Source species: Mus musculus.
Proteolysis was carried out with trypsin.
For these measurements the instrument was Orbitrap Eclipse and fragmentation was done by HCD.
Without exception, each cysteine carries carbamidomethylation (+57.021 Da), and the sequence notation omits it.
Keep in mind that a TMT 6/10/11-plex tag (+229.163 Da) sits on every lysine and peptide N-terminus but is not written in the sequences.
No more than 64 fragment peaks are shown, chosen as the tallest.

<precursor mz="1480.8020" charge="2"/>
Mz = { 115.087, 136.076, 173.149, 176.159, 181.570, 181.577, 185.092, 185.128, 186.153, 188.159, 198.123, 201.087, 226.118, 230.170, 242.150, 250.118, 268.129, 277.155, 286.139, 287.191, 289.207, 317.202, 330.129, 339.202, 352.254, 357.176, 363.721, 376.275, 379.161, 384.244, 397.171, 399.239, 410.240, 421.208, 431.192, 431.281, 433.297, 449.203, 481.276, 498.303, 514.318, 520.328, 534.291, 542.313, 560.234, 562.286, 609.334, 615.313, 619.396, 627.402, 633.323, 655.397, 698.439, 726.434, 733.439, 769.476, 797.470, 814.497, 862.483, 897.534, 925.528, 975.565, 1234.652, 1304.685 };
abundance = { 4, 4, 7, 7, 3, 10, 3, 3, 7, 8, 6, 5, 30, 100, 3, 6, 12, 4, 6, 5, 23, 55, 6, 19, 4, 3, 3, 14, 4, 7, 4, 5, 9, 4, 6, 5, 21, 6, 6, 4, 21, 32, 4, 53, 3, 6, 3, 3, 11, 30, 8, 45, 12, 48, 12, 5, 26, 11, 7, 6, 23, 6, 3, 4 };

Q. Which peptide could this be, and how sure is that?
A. SPQLAAQPSTYLAVAEELENVSGK (confidence 0.99)

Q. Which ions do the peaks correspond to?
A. 136.076 is imm(Y), 185.092 is internal PS, 185.128 is internal LA, 198.123 is internal PQ-CO, 201.087 is internal AE, 226.118 is internal PQ, 230.170 is intact tag, 242.150 is internal QL, 268.129 is internal PST-H2O, 277.155 is internal YL, 286.139 is internal PST, 289.207 is a1, 317.202 is b1, 330.129 is internal AEE, 339.202 is internal PQL, 357.176 is internal LEN, 376.275 is y1, 410.240 is internal PQLA, 433.297 is y2, 449.203 is internal PSTY, 481.276 is internal PQLAA, 514.318 is a3, 520.328 is y3, 542.313 is b3, 562.286 is internal PSTYL, 609.334 is internal PQLAAQ, 619.396 is y4, 627.402 is a4, 633.323 is internal PSTYLA, 655.397 is b4, 698.439 is a5, 726.434 is b5, 733.439 is y5, 769.476 is a6, 797.470 is b6, 862.483 is y6, 897.534 is a7, 925.528 is b7, 975.565 is y7, 1304.685 is y10

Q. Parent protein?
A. Retinol dehydrogenase 13 (Rdh13, Q8CEE7), residues 263 to 286.

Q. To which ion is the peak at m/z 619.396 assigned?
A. mz=619.396; ion=y4; description=the last 4 residues (VSGK), charge 1+

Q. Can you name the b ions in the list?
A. b1, b3, b4, b5, b6 and b7.

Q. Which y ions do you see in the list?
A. y1, y2, y3, y4, y5, y6, y7 and y10.